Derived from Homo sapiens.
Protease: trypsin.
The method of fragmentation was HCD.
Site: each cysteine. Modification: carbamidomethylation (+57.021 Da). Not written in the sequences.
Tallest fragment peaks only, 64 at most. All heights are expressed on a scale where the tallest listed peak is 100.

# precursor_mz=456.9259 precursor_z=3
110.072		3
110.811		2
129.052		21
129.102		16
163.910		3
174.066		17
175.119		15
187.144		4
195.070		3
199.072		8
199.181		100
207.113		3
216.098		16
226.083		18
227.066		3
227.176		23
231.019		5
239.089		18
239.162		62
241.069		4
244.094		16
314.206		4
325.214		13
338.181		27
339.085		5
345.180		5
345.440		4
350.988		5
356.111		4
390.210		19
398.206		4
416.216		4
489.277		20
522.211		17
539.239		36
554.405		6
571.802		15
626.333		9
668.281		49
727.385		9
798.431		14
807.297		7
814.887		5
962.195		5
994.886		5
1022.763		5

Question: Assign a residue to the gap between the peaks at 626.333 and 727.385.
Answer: The gap is 101.052, which matches threonine (T), residue mass 101.048.

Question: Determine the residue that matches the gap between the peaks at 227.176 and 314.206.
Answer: Gap of 87.030 observed, consistent with residue mass 87.032 for serine (S).

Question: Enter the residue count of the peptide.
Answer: 12 residues long.

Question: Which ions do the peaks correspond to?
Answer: y1+ (175.12) | y3+ (390.21) | y4+ (489.28) | y5+ (626.33) | y6+ (727.39) | y7+ (798.43) | y10++ (571.80) | b2+ (227.18) | b3+ (314.21) | a2+ (199.18) | internal THV (338.18) | internal SEK (345.18) | internal SEKA (416.22) | H immonium (110.07)

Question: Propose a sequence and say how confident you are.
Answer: LLSEKATHVNTR - firm, 99%

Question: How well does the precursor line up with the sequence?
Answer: The deviation from the calculated m/z of 456.9246 is +2.7 ppm.

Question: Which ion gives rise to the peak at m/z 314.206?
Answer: m/z 314.206 corresponds to b3+, i.e. the first 3 residues (LLS), charge 1+.